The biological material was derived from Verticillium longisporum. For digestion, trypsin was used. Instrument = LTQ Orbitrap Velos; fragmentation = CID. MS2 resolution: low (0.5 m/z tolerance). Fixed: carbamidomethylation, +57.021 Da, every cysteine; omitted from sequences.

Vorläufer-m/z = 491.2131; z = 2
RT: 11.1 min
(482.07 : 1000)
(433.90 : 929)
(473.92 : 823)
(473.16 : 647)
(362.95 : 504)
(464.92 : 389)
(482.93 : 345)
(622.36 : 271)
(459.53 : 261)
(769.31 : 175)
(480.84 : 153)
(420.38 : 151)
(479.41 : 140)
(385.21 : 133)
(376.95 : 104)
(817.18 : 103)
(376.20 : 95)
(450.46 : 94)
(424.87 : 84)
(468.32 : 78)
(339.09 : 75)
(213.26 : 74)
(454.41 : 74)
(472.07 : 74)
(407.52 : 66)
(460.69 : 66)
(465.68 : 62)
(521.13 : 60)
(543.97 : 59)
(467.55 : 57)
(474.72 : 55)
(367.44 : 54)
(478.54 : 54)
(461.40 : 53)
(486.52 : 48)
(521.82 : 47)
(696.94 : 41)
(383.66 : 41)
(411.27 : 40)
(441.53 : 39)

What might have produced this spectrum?
  DPM[Oxidation]TTGSEK - 99%

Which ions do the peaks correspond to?
482.07: precursor-H2O²⁺
433.90: y(8)²⁺
362.95: y(3)
622.36: y(6)
769.31: y(7)
420.38: y(4)
385.21: y(7)²⁺
817.18: b(8)-H2O
376.20: y(7)-H2O²⁺
424.87: y(8)-H2O²⁺
213.26: b(2)
521.13: y(5)

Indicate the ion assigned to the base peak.
The peak at m/z 482.07 is precursor-H2O²⁺: the whole peptide after loss of water.

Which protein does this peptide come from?
glucan endo-1,3-beta-D-glucosidase (BN1708_001925, A0A0G4KD97), residues 371 to 379; the same sequence is also encoded elsewhere (other genes: 1).